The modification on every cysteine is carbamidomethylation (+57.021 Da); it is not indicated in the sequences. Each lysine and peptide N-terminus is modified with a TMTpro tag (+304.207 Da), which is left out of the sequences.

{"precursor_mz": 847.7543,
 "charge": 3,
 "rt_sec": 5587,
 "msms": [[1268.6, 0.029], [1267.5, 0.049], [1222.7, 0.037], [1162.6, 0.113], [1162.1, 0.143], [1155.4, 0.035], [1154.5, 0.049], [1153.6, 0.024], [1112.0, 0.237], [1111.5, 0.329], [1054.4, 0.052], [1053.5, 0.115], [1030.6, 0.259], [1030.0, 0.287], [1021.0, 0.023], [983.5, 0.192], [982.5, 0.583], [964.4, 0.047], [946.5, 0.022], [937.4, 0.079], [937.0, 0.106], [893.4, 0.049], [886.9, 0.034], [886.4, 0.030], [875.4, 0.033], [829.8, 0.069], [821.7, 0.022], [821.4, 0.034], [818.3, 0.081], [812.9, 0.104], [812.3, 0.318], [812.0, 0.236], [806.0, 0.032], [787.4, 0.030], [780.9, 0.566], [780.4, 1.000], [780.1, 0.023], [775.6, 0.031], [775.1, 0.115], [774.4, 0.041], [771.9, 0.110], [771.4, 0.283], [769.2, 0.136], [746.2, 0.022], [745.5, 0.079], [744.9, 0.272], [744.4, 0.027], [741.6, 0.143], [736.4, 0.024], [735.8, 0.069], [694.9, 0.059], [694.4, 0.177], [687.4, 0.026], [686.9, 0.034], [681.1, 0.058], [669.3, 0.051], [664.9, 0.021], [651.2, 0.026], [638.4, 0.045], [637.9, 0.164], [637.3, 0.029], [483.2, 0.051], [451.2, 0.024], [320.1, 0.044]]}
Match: SIGLEHEGFLTAPDTWYTEA
Confidence: good
Mods: only the fixed ones; Calculated monoisotopic mass: 2540.2396 Da; Precursor mass error: +0.6 ppm; Explained intensity: 54%; Backbone bonds with an ion: 9 of 19; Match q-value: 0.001; Source protein: N-acetylmuramoyl-L-alanine amidase (KY5_7686c, A0A291QMJ0); Residues: 361-380
Peak annotations: 320.1 = y3, 483.2 = y4, 637.9 = b9(2+), 651.2 = y5-18, 669.3 = y5, 694.4 = b10(2+), 744.9 = b11(2+), 771.4 = b12-18(2+), 780.4 = b12(2+), 886.4 = b14(2+), 937.0 = b15(2+), 964.4 = y8-18, 982.5 = y8, 983.5 = y8 M+1, 1030.0 = b16(2+), 1053.5 = y9, 1054.4 = y9 M+1, 1111.5 = b17(2+), 1154.5 = y10, 1155.4 = y10 M+1, 1162.1 = b18(2+), 1267.5 = y11, 1268.6 = y11 M+1

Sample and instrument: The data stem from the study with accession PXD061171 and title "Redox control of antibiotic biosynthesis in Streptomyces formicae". Species: Streptomyces formicae. Sample details: material: whole-cell biomass; medium: SFM agar; time: 5 days growth. Cleavage enzyme: trypsin. Which instrument and fragmentation? Orbitrap Eclipse and CID. Fragment masses are of low resolution, good to about 0.5 m/z.